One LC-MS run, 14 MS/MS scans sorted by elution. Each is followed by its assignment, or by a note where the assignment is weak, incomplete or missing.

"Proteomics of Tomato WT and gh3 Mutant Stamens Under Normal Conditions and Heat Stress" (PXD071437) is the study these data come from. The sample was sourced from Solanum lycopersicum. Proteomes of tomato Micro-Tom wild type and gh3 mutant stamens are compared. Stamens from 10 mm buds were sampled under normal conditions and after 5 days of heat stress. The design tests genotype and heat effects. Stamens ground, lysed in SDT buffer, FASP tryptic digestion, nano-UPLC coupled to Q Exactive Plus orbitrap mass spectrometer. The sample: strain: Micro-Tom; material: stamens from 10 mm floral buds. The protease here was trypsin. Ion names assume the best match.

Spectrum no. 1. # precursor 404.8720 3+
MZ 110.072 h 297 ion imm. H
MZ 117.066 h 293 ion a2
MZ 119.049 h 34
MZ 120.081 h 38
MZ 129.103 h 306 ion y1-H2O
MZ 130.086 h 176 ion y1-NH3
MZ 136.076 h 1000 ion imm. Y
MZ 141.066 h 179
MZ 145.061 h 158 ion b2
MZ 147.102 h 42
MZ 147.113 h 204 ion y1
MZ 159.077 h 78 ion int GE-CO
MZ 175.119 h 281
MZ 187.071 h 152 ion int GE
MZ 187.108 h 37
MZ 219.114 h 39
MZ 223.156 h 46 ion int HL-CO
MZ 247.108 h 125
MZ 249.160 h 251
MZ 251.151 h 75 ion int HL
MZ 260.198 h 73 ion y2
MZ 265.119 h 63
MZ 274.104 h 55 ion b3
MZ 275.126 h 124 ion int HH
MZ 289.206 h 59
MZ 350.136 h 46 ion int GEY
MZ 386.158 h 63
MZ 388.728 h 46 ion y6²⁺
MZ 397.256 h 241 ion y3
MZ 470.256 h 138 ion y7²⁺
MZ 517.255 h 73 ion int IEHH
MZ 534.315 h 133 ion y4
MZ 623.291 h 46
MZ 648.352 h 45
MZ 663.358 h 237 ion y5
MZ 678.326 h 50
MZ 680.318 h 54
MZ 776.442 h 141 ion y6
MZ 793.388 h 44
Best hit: SGEYIEHHLK (almost certain)
PTMs: none; Molecular formula: C54H81N15O17; Monoisotopic mass: 1211.5935 Da; Matched intensity: 74%; Measured neutral mass: 1211.594 Da

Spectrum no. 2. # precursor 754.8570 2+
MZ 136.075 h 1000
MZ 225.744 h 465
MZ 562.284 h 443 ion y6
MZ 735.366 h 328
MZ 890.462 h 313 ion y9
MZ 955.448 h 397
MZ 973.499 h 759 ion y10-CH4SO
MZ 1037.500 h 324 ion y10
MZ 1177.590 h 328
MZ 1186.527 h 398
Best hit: SNNGVM[Oxidation]NTLATDGAK (about even)
Measured neutral mass: 1507.699 Da

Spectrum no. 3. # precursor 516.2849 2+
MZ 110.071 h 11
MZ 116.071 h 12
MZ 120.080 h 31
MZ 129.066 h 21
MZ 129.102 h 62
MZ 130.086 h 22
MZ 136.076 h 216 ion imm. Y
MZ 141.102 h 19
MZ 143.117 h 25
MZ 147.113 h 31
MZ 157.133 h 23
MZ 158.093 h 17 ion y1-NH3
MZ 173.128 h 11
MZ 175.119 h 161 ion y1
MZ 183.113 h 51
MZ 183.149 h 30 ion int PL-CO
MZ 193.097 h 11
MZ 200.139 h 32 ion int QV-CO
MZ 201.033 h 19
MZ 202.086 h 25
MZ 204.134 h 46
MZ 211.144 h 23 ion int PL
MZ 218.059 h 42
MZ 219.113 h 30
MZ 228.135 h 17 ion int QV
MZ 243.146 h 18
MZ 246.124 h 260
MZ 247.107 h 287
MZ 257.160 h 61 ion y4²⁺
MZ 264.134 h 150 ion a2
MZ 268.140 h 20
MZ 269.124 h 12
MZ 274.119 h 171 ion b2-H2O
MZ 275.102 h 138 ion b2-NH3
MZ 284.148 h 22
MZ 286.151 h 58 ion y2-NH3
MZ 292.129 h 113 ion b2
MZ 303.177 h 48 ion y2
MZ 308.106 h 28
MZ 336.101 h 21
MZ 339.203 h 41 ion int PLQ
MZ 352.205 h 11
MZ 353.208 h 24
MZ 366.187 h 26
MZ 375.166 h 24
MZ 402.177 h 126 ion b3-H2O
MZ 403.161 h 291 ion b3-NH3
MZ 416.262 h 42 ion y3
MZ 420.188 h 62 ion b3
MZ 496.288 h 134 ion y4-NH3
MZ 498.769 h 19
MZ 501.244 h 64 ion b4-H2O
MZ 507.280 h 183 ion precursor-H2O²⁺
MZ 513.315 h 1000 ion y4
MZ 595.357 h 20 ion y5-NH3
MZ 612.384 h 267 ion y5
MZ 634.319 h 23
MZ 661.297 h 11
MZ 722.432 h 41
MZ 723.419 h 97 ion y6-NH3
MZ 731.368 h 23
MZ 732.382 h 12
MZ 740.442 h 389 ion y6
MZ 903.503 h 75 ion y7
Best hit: QYQVPLQR (almost certain)
PTMs: none; Molecular formula: C46H74N14O13; Monoisotopic mass: 1030.5560 Da; Matched intensity: 75%; Measured neutral mass: 1030.555 Da

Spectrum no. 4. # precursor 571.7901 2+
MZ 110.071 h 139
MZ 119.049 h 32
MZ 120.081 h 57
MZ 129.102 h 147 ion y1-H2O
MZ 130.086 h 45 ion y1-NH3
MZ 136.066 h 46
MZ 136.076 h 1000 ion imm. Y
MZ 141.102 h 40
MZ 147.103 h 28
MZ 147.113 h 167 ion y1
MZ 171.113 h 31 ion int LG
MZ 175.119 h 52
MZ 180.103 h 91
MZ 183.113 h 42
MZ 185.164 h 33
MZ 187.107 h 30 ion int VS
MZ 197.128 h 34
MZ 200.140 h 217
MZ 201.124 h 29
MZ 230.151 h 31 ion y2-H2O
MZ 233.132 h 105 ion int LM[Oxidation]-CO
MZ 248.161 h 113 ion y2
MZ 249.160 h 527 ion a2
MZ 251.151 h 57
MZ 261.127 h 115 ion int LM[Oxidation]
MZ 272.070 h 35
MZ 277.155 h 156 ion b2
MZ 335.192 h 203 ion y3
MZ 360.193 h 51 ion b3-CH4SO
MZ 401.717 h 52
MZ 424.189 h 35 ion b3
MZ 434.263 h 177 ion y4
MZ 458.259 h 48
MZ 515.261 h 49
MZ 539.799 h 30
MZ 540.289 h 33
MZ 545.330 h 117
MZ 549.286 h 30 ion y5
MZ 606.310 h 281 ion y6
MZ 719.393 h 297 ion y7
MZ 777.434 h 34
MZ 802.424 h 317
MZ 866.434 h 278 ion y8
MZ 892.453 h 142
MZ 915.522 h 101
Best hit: YLM[Oxidation]LGDVSTK (almost certain)
PTMs: oxidation on M3; Molecular formula: C50H83N11O17S; Monoisotopic mass: 1141.5689 Da; Matched intensity: 67%; Measured neutral mass: 1141.566 Da

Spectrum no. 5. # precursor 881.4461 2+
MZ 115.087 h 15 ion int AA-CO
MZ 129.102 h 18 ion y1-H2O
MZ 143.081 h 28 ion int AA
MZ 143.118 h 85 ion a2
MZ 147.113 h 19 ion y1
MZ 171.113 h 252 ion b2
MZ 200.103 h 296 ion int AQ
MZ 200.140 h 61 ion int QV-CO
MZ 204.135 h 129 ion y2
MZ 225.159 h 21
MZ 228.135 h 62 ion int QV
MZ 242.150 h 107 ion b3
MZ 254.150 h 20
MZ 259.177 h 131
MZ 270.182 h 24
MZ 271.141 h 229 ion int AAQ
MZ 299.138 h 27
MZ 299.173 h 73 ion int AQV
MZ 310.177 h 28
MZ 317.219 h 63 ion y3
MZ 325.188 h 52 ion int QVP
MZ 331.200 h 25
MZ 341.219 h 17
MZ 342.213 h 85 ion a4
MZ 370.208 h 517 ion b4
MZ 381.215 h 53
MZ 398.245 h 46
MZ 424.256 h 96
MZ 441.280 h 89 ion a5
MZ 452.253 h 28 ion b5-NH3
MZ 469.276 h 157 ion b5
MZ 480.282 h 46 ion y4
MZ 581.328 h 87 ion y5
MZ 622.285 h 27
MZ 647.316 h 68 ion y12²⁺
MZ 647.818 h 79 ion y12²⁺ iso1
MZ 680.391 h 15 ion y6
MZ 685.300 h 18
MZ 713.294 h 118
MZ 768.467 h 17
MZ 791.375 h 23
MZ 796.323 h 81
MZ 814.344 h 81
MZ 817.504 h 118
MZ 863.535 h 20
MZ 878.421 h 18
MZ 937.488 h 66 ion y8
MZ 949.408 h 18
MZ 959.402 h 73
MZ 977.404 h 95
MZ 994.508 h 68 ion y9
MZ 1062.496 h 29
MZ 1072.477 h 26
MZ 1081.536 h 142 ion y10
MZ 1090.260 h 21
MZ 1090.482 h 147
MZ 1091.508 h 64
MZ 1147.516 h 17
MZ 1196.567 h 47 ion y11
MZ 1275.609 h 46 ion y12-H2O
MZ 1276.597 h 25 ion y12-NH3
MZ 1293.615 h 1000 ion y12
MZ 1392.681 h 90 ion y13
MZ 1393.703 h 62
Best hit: VAAQVPDSGPC[Carbamidomethyl]VTYIGK (almost certain)
PTMs: carbamidomethylation on C11; Molecular formula: C77H124N20O25S; Monoisotopic mass: 1760.8767 Da; Matched intensity: 73%; Measured neutral mass: 1760.878 Da

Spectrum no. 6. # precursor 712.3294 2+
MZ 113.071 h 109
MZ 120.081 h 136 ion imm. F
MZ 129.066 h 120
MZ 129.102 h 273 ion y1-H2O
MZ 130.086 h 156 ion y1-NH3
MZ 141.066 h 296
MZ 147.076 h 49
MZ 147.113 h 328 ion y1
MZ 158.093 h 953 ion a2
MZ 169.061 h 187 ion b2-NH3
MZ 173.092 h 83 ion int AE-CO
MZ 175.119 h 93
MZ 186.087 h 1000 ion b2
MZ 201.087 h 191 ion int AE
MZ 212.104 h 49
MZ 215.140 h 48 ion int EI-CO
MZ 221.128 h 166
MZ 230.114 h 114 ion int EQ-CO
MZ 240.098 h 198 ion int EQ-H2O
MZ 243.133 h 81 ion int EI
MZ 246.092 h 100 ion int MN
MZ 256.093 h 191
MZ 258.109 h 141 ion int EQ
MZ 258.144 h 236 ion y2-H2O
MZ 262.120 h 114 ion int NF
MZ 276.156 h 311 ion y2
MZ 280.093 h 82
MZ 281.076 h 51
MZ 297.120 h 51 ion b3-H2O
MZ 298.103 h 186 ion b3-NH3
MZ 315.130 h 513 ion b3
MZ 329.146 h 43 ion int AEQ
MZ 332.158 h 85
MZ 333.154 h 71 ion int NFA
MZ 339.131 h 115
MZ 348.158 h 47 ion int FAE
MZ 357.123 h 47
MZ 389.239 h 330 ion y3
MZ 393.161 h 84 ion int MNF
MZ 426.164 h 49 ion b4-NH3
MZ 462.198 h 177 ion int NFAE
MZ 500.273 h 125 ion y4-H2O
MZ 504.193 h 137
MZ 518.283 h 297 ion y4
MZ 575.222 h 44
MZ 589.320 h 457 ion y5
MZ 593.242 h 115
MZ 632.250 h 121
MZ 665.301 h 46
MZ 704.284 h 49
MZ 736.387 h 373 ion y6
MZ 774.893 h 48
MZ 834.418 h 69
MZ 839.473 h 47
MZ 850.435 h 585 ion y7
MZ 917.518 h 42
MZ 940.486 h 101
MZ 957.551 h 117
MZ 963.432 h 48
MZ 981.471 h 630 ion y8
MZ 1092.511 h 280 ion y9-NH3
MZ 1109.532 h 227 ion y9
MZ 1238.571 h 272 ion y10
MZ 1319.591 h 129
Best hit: NAEQMNFAEIEK (almost certain)
PTMs: none; Molecular formula: C60H94N16O22S; Monoisotopic mass: 1422.6449 Da; Matched intensity: 79%; Measured neutral mass: 1422.644 Da

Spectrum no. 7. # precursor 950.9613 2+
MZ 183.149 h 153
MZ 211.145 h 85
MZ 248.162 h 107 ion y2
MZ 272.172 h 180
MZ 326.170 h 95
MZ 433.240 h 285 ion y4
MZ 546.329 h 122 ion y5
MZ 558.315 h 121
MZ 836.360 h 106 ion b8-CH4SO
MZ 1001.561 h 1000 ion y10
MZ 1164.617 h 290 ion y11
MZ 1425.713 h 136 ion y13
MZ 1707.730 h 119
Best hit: LGM[Oxidation]GTNM[Oxidation]YPSSALLGQTK (highly likely)
PTMs: oxidation on M3 and oxidation on M7; Molecular formula: C80H133N21O28S2; Monoisotopic mass: 1899.9070 Da; Matched intensity: 73%; Measured neutral mass: 1899.908 Da

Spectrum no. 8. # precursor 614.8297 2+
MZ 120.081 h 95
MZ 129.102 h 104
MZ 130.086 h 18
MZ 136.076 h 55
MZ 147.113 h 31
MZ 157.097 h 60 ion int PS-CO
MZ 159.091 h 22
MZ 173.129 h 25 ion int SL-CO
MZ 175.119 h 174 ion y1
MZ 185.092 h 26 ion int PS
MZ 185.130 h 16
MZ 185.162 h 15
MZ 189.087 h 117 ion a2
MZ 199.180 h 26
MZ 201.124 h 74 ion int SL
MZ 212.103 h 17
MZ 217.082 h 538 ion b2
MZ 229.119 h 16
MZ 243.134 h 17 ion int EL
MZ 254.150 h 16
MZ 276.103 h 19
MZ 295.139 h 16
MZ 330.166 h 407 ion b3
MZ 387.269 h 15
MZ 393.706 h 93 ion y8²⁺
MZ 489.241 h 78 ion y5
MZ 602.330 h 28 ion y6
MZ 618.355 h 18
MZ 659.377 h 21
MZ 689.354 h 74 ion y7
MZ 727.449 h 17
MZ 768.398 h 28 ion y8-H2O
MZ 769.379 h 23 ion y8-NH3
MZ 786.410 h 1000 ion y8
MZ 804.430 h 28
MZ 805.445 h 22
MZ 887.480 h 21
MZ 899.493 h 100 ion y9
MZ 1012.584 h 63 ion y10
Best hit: SELLPSLGAADR (almost certain)
PTMs: none; Molecular formula: C52H89N15O19; Monoisotopic mass: 1227.6459 Da; Matched intensity: 83%; Measured neutral mass: 1227.645 Da

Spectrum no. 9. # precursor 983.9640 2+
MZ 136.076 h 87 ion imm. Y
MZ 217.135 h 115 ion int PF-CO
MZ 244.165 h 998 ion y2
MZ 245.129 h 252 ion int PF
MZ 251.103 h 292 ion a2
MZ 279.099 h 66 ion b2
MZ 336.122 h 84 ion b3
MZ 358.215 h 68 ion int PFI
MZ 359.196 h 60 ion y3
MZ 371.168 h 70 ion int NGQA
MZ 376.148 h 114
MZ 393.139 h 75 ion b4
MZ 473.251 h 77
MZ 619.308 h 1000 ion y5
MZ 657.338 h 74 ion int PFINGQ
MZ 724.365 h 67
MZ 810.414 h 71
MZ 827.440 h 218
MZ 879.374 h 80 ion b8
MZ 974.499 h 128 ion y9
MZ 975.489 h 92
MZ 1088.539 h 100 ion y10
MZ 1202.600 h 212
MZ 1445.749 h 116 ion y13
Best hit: DYGGEPFINGQAVPYDPK (almost certain)
PTMs: none; Molecular formula: C90H127N21O29; Monoisotopic mass: 1965.9109 Da; Matched intensity: 81%; Measured neutral mass: 1965.913 Da

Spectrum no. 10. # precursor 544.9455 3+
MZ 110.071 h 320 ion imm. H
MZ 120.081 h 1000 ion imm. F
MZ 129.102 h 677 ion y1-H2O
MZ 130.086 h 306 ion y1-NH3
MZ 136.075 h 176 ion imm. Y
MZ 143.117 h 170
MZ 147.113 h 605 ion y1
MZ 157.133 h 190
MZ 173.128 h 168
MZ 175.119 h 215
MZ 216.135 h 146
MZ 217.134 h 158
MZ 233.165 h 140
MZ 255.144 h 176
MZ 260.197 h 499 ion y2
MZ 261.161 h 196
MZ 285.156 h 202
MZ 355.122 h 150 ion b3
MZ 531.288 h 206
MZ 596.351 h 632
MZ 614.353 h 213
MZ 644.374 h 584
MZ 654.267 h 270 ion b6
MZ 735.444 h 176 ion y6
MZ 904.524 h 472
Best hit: HGC[Carbamidomethyl]LGEPFAYLQIK (highly likely)
PTMs: carbamidomethylation on C3; Molecular formula: C75H113N19O20S; Monoisotopic mass: 1631.8130 Da; Matched intensity: 52%; Measured neutral mass: 1631.815 Da

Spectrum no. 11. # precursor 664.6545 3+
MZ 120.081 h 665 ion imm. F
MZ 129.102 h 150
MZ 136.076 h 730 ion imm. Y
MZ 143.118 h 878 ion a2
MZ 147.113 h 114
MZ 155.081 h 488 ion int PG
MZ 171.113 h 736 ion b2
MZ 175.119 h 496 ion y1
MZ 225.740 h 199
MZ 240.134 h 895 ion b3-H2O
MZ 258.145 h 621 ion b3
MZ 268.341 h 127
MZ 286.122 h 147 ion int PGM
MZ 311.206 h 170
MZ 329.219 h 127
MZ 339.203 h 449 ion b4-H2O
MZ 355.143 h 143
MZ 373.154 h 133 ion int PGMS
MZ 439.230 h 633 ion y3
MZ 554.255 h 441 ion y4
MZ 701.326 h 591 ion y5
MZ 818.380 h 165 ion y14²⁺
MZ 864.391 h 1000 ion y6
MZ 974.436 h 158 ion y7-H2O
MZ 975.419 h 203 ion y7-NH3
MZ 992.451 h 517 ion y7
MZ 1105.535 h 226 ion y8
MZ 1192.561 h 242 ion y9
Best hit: GISVPGMSASLQYFDTYR (almost certain)
PTMs: none; Molecular formula: C89H134N22O28S; Monoisotopic mass: 1990.9459 Da; Matched intensity: 91%; Measured neutral mass: 1990.942 Da

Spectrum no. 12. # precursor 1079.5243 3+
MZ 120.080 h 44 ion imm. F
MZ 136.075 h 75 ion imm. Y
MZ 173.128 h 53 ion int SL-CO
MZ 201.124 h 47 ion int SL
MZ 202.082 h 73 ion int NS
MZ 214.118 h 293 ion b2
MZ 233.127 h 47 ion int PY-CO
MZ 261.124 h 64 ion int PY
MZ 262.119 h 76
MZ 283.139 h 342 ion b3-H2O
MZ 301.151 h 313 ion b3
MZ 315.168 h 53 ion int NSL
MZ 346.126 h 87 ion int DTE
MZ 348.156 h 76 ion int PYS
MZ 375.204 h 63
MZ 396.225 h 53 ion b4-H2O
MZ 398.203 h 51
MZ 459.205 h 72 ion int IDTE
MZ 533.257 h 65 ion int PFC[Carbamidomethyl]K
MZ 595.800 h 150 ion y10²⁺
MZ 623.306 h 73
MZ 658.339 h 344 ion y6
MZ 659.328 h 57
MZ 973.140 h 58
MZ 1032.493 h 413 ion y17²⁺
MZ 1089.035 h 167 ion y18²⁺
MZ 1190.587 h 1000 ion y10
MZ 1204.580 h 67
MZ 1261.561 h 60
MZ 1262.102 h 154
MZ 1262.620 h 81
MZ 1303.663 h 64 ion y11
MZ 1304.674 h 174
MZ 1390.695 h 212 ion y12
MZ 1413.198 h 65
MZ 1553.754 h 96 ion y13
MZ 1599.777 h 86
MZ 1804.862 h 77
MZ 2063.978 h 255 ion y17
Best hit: VNSLTSIDTELPYSYYSLPFC[Carbamidomethyl]KPEEGVK (highly likely)
PTMs: carbamidomethylation on C21; Molecular formula: C147H222N32O48S; Monoisotopic mass: 3235.5635 Da; Matched intensity: 80%; Measured neutral mass: 3235.551 Da

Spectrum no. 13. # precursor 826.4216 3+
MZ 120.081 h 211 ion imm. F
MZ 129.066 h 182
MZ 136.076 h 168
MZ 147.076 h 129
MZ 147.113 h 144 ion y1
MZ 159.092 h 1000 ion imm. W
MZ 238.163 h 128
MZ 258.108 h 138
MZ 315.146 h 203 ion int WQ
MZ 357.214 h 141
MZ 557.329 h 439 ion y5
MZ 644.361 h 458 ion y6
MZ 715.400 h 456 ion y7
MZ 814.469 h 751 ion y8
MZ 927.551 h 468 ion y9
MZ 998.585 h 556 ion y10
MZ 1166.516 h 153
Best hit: ITQQDFTEMAWQAIVASPEIAK (highly likely)
PTMs: none; Molecular formula: C111H173N27O35S; Monoisotopic mass: 2476.2308 Da; Matched intensity: 82%; Measured neutral mass: 2476.243 Da

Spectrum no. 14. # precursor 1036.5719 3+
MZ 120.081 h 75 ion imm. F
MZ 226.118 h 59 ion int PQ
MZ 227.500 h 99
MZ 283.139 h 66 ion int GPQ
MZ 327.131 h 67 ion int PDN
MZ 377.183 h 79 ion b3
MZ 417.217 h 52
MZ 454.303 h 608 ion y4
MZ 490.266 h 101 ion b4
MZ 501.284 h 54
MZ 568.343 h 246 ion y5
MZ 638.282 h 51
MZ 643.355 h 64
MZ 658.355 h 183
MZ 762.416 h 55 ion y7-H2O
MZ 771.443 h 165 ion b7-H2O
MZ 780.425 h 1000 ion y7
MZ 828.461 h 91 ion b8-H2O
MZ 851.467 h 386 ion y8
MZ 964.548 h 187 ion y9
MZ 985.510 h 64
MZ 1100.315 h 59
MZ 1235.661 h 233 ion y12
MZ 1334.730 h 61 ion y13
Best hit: FTQILSVGIGGSALGPQFVAEALAPDNPPLK (highly likely)
PTMs: none; Molecular formula: C143H227N35O42; Monoisotopic mass: 3106.6703 Da; Matched intensity: 85%; Measured neutral mass: 3106.694 Da